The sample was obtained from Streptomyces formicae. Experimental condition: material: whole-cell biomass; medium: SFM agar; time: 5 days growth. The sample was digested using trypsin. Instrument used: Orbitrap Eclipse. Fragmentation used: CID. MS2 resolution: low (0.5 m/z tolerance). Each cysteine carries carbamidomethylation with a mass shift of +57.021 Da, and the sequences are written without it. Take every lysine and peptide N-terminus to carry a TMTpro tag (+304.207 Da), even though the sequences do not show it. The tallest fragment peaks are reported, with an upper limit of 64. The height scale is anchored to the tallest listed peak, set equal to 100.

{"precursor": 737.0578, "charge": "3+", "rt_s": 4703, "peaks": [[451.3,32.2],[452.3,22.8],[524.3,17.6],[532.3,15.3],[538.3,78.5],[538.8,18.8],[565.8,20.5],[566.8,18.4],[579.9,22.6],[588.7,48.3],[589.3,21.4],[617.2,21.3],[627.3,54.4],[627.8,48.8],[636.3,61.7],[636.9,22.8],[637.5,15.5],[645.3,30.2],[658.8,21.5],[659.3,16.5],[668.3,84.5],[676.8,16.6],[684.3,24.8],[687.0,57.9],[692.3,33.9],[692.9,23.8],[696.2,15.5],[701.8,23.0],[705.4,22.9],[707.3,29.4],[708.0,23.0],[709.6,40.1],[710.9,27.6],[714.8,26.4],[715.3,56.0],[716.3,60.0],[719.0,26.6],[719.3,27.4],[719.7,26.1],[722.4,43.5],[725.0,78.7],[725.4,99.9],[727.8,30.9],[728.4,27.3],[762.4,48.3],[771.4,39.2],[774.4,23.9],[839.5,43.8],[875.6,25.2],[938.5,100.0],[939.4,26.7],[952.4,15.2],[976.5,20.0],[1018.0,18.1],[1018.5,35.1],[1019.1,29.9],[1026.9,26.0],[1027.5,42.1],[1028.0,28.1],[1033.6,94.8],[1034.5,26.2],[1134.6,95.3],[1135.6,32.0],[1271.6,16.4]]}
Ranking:
1. FTN[+0.9840]GGGVHTGTTEILLMR 95%
Calculated monoisotopic mass: 2208.1533 Da | Explained intensity: 47% | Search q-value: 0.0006 | Order not fixed by the main ion series: F1-N3, G5-V7
Peak identities:
  532.3 y4
  538.3 b8(2+)
  579.9 b9-18(2+)
  588.7 b9(2+)
  617.2 b10(2+)
  636.3 y11(2+)
  645.3 y5
  658.8 b11-18(2+)
  668.3 b3
  705.4 y13-18(2+)
  725.4 b4
  771.4 y15(2+)
  774.4 y6
  839.5 b6 or b14(2+)
  875.6 y7
  938.5 b7
  939.4 b7 iso1
  952.4 b16(2+)
  976.5 y8
  1018.5 b17(2+)
  1033.6 y9
  1034.5 y9 iso1
  1134.6 y10
  1135.6 y10 iso1
  1271.6 y11